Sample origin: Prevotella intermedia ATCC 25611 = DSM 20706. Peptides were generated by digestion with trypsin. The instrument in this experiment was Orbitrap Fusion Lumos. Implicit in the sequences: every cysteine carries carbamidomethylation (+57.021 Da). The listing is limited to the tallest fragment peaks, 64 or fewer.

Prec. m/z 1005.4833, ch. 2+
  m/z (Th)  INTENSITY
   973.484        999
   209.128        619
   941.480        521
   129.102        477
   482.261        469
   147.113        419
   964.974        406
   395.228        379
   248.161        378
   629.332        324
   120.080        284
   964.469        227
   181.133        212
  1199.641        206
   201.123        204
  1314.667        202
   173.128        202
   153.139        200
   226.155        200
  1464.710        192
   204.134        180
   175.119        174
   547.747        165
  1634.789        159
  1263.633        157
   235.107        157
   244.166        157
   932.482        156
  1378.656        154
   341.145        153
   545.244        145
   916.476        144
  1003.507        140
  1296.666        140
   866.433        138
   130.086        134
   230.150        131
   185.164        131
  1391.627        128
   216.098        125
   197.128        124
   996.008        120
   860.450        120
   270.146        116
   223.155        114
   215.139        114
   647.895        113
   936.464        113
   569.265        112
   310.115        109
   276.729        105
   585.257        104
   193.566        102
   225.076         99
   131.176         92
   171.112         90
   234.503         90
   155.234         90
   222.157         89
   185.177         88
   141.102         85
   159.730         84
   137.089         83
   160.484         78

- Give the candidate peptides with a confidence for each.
  KPSTM[+15.9949]ADM[+15.9949]LSSTVFSFTK (high)

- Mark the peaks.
    120.080 imm F
  129.102 y1-H2O+
  130.086 y1-NH3+
  147.113 y1+
  209.128 b2-NH3+
  226.155 b2+
  230.150 y2-H2O+
  248.161 y2+
  395.228 y3+
  482.261 y4+
  547.747 b10++
  629.332 y5+
  916.476 y8+
  973.484 parent-CH4SO++
  1003.507 y9+
  1263.633 y11+
  1378.656 y12+
  1464.710 b14-CH4SO+

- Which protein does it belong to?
  Xanthine phosphoribosyltransferase (xpt, A0A246EUL4), residues 83 to 100.

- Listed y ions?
  y1, y2, y3, y4, y5, y8, y9, y11 and y12.